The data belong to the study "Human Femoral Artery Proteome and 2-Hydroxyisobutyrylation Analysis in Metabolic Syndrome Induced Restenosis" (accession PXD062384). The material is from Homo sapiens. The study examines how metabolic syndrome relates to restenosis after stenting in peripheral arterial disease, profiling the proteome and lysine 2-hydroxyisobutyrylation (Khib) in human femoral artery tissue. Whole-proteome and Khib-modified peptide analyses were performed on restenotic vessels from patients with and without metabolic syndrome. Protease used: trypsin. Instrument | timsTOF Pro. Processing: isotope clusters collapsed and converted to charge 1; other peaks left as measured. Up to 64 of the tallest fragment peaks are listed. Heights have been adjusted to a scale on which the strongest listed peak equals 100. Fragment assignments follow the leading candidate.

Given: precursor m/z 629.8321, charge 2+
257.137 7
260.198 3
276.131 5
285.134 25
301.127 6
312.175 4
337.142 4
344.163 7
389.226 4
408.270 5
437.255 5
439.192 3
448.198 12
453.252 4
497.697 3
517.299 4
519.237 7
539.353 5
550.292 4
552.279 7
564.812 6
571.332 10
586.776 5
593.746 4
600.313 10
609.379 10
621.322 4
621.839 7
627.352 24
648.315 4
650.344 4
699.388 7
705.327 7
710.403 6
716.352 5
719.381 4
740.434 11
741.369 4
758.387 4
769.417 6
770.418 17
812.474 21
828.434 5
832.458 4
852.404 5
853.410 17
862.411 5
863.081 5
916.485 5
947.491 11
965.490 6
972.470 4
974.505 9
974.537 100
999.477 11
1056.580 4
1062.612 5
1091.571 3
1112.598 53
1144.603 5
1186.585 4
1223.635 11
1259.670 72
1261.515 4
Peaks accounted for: y2 +LK 260.198, y5 +YGF 627.352, y6 +I 740.434, y8 +YA 974.537, b2 +FH 285.134, b3 +Y 448.198, b4 +A 519.237, b7 +IYG 852.404, b8 +F 999.477, a2 257.137, precursor-NH3^2 621.322
Ranking:
1. FHYAIYGFLK (very strong)
Modified residues: none
Formula: C65H87N13O13
Calculated mass: 1257.6546 Da
Bond coverage: 6 of 9
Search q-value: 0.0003
From protein: MAM domain-containing protein 2 (MAMDC2, Q7Z304)
Measured neutral mass: 1257.650 Da
Residues the ladder does not order: F1-H2, Y6-G7, L9-K10